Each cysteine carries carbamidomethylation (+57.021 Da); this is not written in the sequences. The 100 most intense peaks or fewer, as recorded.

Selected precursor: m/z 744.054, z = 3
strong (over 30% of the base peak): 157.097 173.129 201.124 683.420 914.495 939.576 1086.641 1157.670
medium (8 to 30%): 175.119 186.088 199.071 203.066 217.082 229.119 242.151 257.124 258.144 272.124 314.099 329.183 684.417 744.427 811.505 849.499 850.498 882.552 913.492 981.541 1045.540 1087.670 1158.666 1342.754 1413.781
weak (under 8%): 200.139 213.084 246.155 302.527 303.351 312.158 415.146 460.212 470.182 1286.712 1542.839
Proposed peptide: GVDSETVEAGQAFGAKPGQILR
P(correct): 99%
Modifications: none
Backbone bonds with an ion: 10 of 21
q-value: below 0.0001
Precursor neutral mass: 2229.140 Da
Peak identities: {"175.119": "y1", "683.420": "y6", "882.552": "y8", "939.576": "y9", "1086.641": "y10", "1157.670": "y11", "1342.754": "y13", "1542.839": "y15", "157.097": "b2", "272.124": "b3", "173.129": "int TV-CO", "186.088": "int GQ", "199.071": "int SE-H2O", "200.139": "int AK", "201.124": "int TV", "203.066": "int DS", "217.082": "int SE", "229.119": "int VE", "242.151": "int QI", "257.124": "int AGQ", "1158.666": "y11 13C"}

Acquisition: Sample: Microbacterium sp. Experimental condition: strain: HG3. Digestion of the proteins employed trypsin. The experiment used Q Exactive HF as its mass spectrometer.